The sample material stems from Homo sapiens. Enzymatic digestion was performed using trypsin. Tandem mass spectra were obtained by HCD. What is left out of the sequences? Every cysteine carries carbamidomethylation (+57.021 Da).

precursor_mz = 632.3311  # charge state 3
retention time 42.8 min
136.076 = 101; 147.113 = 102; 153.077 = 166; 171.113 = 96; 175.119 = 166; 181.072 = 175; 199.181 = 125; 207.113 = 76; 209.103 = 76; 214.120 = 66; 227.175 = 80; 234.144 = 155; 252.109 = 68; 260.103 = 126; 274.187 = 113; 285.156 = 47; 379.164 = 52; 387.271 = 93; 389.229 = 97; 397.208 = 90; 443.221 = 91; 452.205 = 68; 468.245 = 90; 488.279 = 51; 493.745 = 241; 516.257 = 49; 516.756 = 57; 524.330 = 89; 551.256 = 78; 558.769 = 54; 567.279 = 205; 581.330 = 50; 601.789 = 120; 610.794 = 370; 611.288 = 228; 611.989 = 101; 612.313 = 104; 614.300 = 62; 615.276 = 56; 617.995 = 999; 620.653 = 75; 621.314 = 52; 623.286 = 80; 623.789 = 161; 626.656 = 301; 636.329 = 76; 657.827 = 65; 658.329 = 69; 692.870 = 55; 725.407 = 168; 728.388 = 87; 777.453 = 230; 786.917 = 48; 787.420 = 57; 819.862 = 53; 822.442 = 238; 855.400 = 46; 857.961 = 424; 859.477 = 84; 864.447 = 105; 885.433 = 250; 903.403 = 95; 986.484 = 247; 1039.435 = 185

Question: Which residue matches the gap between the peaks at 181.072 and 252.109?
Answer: Gap of 71.037 observed, consistent with residue mass 71.037 for alanine (A).

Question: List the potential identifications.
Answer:
- (+43.01)-HAAERPGGTPTPVIAYSK (prob. 0.99)

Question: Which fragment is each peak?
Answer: 136.076 imm. Y, 147.113 y1, 153.077 a1, 181.072 b1, 234.144 y2, 252.109 b2, 389.229 y7²⁺, 397.208 y3, 452.205 b9-NH3²⁺, 468.245 y4, 488.279 y9²⁺, 551.256 b11-NH3²⁺, 581.330 y5, 626.656 prec-NH3³⁺, 657.827 b13²⁺, 658.329 b13²⁺ M+1, 777.453 y7, 786.917 y15²⁺, 787.420 y15²⁺ M+1, 822.442 y16²⁺, 857.961 y17²⁺, 903.403 b9-NH3

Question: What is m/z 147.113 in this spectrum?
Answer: The signal at m/z 147.113 corresponds to y1, namely the last residue (K), charge 1+.